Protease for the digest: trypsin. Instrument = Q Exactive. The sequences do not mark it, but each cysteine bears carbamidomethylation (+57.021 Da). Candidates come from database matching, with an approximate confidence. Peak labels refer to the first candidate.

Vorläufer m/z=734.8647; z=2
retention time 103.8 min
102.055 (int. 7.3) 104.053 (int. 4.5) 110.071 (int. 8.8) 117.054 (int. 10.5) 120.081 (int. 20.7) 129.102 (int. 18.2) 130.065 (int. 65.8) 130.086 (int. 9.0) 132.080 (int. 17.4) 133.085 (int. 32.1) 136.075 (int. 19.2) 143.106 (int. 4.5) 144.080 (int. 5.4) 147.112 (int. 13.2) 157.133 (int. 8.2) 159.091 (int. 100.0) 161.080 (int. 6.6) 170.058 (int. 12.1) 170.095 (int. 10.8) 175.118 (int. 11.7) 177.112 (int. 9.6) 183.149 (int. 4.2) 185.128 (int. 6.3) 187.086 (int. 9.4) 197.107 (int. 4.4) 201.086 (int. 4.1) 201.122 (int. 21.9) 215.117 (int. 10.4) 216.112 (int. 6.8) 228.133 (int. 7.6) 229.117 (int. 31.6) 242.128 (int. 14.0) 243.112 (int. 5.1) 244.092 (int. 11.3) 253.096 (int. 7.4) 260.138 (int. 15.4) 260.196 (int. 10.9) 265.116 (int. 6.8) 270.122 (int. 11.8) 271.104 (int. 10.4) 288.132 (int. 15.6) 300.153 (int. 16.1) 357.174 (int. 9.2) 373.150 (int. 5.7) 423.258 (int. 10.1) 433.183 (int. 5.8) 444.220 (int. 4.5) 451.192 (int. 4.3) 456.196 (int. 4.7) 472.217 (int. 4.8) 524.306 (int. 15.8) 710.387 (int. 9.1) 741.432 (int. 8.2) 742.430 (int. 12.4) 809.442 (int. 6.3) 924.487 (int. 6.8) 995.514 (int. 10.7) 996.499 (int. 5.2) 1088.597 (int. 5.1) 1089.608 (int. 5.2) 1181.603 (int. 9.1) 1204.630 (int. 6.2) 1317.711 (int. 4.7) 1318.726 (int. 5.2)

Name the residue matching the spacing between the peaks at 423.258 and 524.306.
Difference 101.048, in line with threonine (T) (residue mass 101.048).

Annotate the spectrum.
{"y1": 147.112, "y2": 260.196, "y3": 423.258, "y4": 524.306, "y5": 710.387, "y6": 809.442, "y7": 924.487, "y8": 995.514, "y9": 1181.603, "b2": 288.132, "y1-H2O": 129.102, "y1-NH3": 130.086, "b2-H2O": 270.122, "b3-H2O": 456.196, "a2": 260.138, "internal-WAD": 373.150, "internal-WTY-H2O": 433.183, "internal-WTY": 451.192, "internal-WADV": 472.217, "immonium Y": 136.075, "immonium W": 159.091}

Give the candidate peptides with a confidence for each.
WTWADVWTYIK 0.99

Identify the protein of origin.
Adenosine 5'-phosphosulfate reductase (cysH, A0A0K2G739), residues 178 to 188.

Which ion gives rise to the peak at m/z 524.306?
Identity of m/z 524.306: y4 - the last 4 residues (TYIK), charge 1+.

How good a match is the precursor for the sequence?
The theoretical value, m/z 734.8666, yields a relative error of -2.6 ppm.

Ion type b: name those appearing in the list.
b2.